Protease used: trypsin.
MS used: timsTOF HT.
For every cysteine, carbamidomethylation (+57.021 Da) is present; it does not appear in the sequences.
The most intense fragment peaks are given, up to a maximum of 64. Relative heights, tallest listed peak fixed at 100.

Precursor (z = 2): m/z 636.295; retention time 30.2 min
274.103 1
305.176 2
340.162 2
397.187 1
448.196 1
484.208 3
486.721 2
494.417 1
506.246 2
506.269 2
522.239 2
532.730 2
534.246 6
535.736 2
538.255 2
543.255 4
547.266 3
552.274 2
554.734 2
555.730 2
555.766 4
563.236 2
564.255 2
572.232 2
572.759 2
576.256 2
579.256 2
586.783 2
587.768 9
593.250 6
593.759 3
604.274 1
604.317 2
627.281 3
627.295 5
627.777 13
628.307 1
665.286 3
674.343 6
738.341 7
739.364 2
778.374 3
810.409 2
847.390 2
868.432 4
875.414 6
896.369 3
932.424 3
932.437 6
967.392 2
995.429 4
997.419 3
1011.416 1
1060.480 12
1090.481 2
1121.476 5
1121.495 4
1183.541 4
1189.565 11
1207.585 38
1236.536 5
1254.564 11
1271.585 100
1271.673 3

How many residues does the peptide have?
Length: 12 residues.

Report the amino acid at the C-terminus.
Residue: lysine (K).

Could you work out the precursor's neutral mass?
Subtract 1.00728 from the m/z and multiply the result by 2: 1270.575 Da.

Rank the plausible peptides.
PNQGHTM(ox)NASAK
Assignment confidence: 0.99

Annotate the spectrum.
1271.59 p, 627.78 p-17^2, 1060.48 y_10, 587.77 y_11^2, 738.34 y_7, 875.41 y_8, 534.25 b_5, 674.34 y_7-64, 627.30 p-18^2, 868.43 y_9-64, 555.77 y_11-64^2, 932.42 y_9, 896.37 b_8, 484.21 b_9^2, 506.25 a_5, 563.24 b_11^2, 305.18 y_3, 522.24 y_10-17^2, 554.73 b_11-17^2, 579.26 y_11-17^2, 340.16 b_3, 967.39 b_9, 397.19 b_4

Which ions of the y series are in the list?
y3, y7, y8, y9, y10 and y11.